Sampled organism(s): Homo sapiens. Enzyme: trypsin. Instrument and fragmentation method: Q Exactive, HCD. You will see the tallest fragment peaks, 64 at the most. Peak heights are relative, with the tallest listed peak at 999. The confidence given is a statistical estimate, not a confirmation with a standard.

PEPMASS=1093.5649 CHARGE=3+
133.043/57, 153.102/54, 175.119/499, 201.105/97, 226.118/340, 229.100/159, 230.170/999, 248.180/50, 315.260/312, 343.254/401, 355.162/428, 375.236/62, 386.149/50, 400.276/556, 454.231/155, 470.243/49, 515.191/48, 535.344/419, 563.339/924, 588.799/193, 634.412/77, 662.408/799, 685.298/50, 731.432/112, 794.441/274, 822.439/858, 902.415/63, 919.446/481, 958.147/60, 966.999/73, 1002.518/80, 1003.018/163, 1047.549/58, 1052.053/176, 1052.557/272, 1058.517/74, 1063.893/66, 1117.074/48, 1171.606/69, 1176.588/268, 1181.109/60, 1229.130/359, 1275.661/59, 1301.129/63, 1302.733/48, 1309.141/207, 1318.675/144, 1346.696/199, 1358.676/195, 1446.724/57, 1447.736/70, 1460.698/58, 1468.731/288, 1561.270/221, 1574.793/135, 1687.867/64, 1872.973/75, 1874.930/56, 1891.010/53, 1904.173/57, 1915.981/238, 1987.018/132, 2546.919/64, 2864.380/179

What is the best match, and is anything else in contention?
#1 [TMT6plex]-LGYVC[Carbamidomethyl]PQEVAPMLQQFIRPWC[Carbamidomethyl]TSLR - secure

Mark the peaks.
intact tag 230.170
b3+ 563.339
b5+ 822.439
b4+ 662.408
b2+ 400.276
y1+ 175.119
y7+ 919.446
int(PQE) 355.162
a3+ 535.344
b1+ 343.254
int(PQ) 226.118
a1+ 315.260
y24++ 1468.731
a5+ 794.441
y17++ M+1 1052.557
b8+ 1176.588
y15-NH3+ 1915.981
y21++ 1309.141
b10+ 1346.696
y22++ 1358.676
y17++ 1052.053
y16++ M+1 1003.018
int(PM) 229.100
int(PQEV) 454.231
y10-NH3+ 1318.675
b12+ 1574.793
y16-NH3+ 1987.018
int(PM-CO) 201.105
y16++ 1002.518
a4+ 634.412
y8-NH3+ 1058.517
y15++ 966.999
y11-NH3+ M+1 1447.736
y9-NH3+ 1171.606
b13+ 1687.867
y7-NH3+ 902.415
y3+ 375.236
b9+ 1275.661
b7+ 1047.549
immonium C(cam) 133.043
y11-NH3+ 1446.724
int(C[Carbamidomethyl]PQ) 386.149
int(PMLQ) 470.243
int(C[Carbamidomethyl]PQE) 515.191

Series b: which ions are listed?
b1, b2, b3, b4, b5, b7, b8, b9, b10, b12 and b13.

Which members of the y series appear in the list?
y1, y3, y7, y15, y16, y17, y21, y22 and y24.

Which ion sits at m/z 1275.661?
m/z 1275.661, ion b9+, the first 9 residues (LGYVCPQEV), charge 1+.

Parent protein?
Transportin-1 (TNPO1, Q92973), residues 786 to 810; it is shared, with other genes numbering 1.